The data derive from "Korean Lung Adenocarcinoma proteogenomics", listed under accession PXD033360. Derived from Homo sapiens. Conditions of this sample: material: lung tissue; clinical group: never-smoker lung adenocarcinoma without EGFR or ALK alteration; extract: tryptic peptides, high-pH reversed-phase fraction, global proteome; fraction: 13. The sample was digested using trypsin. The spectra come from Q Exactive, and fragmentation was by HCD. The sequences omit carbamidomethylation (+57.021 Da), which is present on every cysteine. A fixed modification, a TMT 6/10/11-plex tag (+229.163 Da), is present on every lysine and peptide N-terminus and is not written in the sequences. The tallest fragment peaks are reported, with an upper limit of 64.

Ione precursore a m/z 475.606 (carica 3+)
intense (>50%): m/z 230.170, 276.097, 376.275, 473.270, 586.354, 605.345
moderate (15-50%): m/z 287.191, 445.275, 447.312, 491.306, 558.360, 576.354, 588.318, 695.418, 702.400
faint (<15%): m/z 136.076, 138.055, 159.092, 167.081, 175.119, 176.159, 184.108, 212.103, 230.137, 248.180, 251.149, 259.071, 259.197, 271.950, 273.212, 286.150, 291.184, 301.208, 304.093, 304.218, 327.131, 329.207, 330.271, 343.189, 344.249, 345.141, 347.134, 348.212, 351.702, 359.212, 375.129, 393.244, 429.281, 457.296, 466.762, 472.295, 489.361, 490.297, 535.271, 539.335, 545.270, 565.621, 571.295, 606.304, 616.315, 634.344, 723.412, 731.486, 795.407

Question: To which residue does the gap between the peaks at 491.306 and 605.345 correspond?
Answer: The peaks are 114.039 apart, matching asparagine (N) with residue mass 114.043.

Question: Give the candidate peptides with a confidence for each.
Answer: GWLHPNDK
Confidence: 0.99

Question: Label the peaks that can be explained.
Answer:
* 159.092 = imm. W
* 184.108 = internal PN-CO
* 212.103 = internal PN
* 230.170 = cleaved tag
* 251.149 = internal LH
* 259.197 = a1+
* 287.191 = b1+
* 327.131 = internal PND
* 343.189 = y4-NH3++
* 351.702 = y4++
* 376.275 = y1+
* 445.275 = a2+
* 473.270 = b2+
* 491.306 = y2+
* 558.360 = a3+
* 586.354 = b3+
* 588.318 = y3-NH3+
* 605.345 = y3+
* 695.418 = a4+
* 702.400 = y4+
* 723.412 = b4+

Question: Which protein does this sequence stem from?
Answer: SHC-transforming protein 1 (SHC1, P29353), residues 147 to 154.

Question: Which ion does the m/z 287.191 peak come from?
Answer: m/z 287.191 is assigned as b1+, that is, the first residue (G), charge 1+.